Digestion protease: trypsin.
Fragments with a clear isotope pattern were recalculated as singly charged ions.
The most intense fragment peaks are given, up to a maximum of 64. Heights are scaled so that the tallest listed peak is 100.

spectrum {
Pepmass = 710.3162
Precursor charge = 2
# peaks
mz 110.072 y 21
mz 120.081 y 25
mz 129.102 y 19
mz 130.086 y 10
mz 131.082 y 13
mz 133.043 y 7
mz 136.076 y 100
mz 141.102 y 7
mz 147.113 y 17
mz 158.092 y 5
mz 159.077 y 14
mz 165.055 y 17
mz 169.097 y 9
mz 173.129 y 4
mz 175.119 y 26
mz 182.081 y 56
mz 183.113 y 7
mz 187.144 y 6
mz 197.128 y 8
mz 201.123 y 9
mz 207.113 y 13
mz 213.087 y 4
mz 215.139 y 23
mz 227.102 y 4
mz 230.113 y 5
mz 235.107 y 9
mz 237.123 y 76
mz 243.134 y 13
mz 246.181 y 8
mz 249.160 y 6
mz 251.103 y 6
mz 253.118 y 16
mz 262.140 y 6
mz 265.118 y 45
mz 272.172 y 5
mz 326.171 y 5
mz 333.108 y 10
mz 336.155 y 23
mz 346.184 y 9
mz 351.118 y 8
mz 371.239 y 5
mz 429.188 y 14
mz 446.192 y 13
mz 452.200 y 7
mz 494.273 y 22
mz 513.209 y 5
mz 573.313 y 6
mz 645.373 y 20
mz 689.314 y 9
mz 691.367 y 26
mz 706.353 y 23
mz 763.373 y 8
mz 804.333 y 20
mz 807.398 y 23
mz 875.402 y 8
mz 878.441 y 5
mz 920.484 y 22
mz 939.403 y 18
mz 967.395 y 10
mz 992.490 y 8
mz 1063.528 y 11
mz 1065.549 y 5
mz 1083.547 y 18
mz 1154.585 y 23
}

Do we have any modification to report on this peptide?
Yes. On the peptide: oxidation on M5.

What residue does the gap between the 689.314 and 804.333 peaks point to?
Delta = 115.019; match: aspartate (D) (residue mass 115.027).

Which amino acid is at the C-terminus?
The residue is tyrosine (Y).

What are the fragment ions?
  182.08 y(1)
  253.12 y(2)
  429.19 b(3)
  689.31 b(5)
  804.33 b(6)
  967.40 b(7)
  235.11 y(2)-H2O
  336.16 b(5)-H2O++
  939.40 a(7)
  513.21 internal HLM(ox)D
  110.07 immonium H
  136.08 immonium Y

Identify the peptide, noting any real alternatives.
YQHLM(ox)DYLSAY
Conf.: 0.99

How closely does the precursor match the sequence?
The calculated m/z comes out at 710.3161, for an error of +0.1 ppm.

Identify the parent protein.
acid phosphatase (SFRICE_004004, A0A2H1V4F9, Spodoptera frugiperda), residues 169 to 179 (other genes whose proteins hold it: 2).